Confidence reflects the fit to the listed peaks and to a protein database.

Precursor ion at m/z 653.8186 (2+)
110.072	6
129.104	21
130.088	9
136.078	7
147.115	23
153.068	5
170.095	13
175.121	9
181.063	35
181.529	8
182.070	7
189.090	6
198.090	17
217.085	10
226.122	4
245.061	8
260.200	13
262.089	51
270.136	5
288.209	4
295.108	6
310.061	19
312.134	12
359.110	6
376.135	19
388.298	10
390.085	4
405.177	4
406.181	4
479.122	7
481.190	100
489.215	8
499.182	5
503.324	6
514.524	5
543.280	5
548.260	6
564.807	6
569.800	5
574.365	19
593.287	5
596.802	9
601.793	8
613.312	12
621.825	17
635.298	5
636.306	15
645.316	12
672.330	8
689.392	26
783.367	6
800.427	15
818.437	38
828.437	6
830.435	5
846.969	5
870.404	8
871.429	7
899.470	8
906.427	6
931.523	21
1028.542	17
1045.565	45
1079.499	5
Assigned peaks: 129.104 y1-H2O, 130.088 y1-NH3, 147.115 y1, 198.090 b2-CH4SO, 245.061 b2-NH3, 260.200 y2, 262.089 b2, 312.134 b3-CH4SO, 359.110 b3-NH3, 376.135 b3, 388.298 y3, 489.215 b4, 503.324 y4, 564.807 y10-CH4SO++, 574.365 y5, 596.802 y10++, 621.825 precursor-CH4SO++, 645.316 precursor-NH3++, 689.392 y6, 800.427 y7-H2O, 818.437 y7, 931.523 y8, 1028.542 y9-NH3, 1045.565 y9
Assignment: NM(ox)NLEDADKIK - 99%
Mods: oxidation on M2 | Theoretical neutral mass: 1305.6235 Da | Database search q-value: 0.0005 | Protein match: Proteasome subunit beta type-1 (Prosbeta6, P40304) | Residues: 177-187 | Measured neutral mass: 1305.623 Da | Residues the ladder does not order: none

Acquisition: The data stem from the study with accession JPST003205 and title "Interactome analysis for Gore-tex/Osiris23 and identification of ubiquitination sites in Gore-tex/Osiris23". Biological source: Drosophila melanogaster. Conditions of this sample: strain: Schneider 2 (S2) cells; material: cultured cells; medium: Sf-900II serum-free medium. enzyme=trypsin.